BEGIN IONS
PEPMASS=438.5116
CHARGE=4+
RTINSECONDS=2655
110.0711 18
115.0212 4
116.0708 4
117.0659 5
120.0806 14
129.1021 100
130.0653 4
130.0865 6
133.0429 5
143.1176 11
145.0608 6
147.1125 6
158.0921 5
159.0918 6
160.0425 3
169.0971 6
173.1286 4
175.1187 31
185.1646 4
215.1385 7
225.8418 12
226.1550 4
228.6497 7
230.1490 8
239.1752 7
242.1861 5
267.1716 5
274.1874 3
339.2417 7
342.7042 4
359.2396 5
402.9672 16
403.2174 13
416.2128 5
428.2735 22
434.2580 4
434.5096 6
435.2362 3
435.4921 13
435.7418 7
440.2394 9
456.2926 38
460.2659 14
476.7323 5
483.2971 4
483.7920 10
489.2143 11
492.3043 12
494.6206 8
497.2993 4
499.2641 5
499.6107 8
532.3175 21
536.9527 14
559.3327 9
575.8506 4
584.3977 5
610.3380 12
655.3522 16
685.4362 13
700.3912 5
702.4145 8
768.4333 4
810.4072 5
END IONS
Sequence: [Carbamidomethyl]-VLRDNIQGITKPAIR (75%) or VLRD[Carbamidomethyl]NIQGITKPAIR (10%)
The site of the modification is ambiguous.
Source protein: Histone H4 (H4C1, P62805)
Marked peaks under the best match: {"175.1187": "y1", "359.2396": "y3", "456.2926": "y4", "228.6497": "y4^2+", "685.4362": "y6", "428.2735": "y8^2+", "492.3043": "y9^2+", "494.6206": "y13^3+", "532.3175": "y14^3+", "655.3522": "b5", "768.4333": "b6", "158.0921": "y1-NH3", "483.2971": "y9-H2O^2+", "483.7920": "y9-NH3^2+", "440.2394": "b7-NH3^2+", "129.1021": "a1", "242.1861": "a2", "434.2580": "precursor-NH3^4+", "169.0971": "int. PA", "215.1385": "int. IT", "226.1550": "int. KP", "230.1490": "int. TK", "499.2641": "int. LRDN", "434.5096": "precursor-NH3^4+ M+1"}

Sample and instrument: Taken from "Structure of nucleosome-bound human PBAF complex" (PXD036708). The sample under study is from Homo sapiens. Sample conditions: strain: Expi293F; material: purified recombinant PBAF complex bound to acetylated nucleosome; treatment: DSS cross-linking with ADP-BeF3. Protease for the digest: trypsin. Instrument and fragmentation method: Q Exactive, HCD.